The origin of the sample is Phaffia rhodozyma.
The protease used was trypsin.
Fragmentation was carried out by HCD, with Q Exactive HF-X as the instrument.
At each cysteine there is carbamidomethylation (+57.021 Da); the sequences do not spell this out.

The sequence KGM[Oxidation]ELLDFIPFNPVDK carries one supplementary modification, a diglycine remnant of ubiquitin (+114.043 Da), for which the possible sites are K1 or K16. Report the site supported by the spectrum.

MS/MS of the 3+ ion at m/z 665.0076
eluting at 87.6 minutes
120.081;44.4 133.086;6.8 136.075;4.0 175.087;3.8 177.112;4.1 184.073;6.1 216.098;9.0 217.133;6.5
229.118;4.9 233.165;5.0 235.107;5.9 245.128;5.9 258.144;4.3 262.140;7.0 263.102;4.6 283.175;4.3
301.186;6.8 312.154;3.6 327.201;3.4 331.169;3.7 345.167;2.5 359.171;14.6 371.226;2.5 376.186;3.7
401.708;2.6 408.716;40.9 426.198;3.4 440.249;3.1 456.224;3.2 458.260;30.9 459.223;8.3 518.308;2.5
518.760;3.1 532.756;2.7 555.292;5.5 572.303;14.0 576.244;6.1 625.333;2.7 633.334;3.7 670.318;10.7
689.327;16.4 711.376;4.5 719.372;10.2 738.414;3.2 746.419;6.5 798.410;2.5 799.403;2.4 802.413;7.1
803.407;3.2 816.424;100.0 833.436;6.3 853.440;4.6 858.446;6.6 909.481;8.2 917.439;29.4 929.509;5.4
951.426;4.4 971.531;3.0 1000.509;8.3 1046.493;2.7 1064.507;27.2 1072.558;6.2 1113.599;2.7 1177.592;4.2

The modification is assigned to K1: K[GG]GM[Oxidation]ELLDFIPFNPVDK. Putting the modification on K1 matches y7²⁺ at 408.716, y4 at 458.260 and y7 at 816.424; putting it on K16 does not.

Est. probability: 99%
Identified fragments: 120.081 F immonium, 217.133 internal-PF-CO, 229.118 internal-LD, 235.107 internal-DF-CO, 245.128 internal-PF, 262.140 y2, 263.102 internal-DF, 312.154 internal-PVD, 345.167 b5²⁺, 359.171 internal-PFN, 376.186 internal-LDF, 401.708 b6²⁺, 408.716 y7²⁺, 426.198 internal-NPVD, 440.249 y4-H2O, 456.224 internal-PFNP, 458.260 y4, 459.223 b7²⁺, 532.756 b8²⁺, 555.292 internal-PFNPV, 572.303 y5, 576.244 b4, 625.333 b5-CH4SO, 670.318 internal-PFNPVD, 689.327 b5, 719.372 y6, 738.414 b6-CH4SO, 798.410 y7-H2O, 799.403 y7-NH3, 802.413 b6, 816.424 y7, 853.440 b7-CH4SO, 917.439 b7, 929.509 y8, 1000.509 b8-CH4SO, 1046.493 b8-H2O, 1064.507 b8, 1113.599 b9-CH4SO, 1177.592 b9
Apparently also in the isolation window: TNMVDYAQTLFSSVHPGK (3+, m/z 665.66): 216.098 b2, 301.186 y3, 711.376 y7, 858.446 y8, 971.531 y9